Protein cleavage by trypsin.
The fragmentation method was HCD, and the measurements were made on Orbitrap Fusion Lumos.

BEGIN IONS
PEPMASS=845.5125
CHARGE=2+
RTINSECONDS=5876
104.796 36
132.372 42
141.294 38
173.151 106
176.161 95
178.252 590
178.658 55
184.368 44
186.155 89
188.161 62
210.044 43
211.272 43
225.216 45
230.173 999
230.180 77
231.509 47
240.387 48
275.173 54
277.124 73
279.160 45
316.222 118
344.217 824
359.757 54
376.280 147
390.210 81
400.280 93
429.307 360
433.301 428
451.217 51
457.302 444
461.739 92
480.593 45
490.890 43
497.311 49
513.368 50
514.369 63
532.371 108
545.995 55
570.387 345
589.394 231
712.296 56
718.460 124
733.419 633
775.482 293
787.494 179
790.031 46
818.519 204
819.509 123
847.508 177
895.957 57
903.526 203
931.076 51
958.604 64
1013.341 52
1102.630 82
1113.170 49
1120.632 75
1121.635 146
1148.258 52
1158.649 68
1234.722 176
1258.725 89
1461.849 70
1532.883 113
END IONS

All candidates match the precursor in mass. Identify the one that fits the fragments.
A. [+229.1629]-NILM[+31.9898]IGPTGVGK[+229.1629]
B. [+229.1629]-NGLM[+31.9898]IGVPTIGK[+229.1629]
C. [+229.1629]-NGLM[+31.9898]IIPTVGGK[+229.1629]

Option A.

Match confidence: strong
Peak assignments: cleaved tag = 230.173 | internal LM[+31.9898] = 277.124 | a1 = 316.222 | b1 = 344.217 | y1 = 376.280 | internal ILM[+31.9898] = 390.210 | a2 = 429.307 | y2 = 433.301 | b2 = 457.302 | y3 = 532.371 | b3 = 570.387 | y4 = 589.394 | b4 = 733.419 | y6 = 787.494 | b6 = 903.526 | y9-H2O = 1102.630 | y9 = 1120.632 | b9 = 1158.649